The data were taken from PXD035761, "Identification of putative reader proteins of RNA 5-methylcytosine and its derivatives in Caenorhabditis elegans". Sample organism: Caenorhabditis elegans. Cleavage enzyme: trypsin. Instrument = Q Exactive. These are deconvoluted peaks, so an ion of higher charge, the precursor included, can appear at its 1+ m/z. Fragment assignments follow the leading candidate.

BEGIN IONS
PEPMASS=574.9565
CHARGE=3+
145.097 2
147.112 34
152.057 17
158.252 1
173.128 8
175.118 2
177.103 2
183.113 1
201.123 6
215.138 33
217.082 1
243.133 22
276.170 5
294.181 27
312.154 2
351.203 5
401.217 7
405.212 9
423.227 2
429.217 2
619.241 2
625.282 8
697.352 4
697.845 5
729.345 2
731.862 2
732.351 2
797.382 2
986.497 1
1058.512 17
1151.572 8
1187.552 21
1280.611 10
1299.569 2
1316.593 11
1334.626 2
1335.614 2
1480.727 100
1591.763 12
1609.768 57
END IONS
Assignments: y1 at 147.112; y2 at 294.181; y3 at 423.227; y5 at 625.282; y9 at 1151.572; y10 at 1280.611; y11^2 at 697.352; y12 at 1480.727; y13 at 1609.768; b2 at 243.133; y2-H2O at 276.170; y3-H2O at 405.212; y12-H2O^2 at 731.862; y12-NH3^2 at 732.351; y13-H2O at 1591.763; b3-H2O at 312.154; a2 at 215.138; internal SL-CO at 173.128; internal SL-H2O at 183.113; internal SL at 201.123; internal ES at 217.082
Proposed sequence: IESLEQRELSDEFK - firm
Modifications: none | Chemical formula: C74H119N19O28 | Theoretical neutral mass: 1721.8472 Da | Source protein: Vitellogenin-5 (vit-5, P06125) | Location: 91-104 | Taxon: Caenorhabditis elegans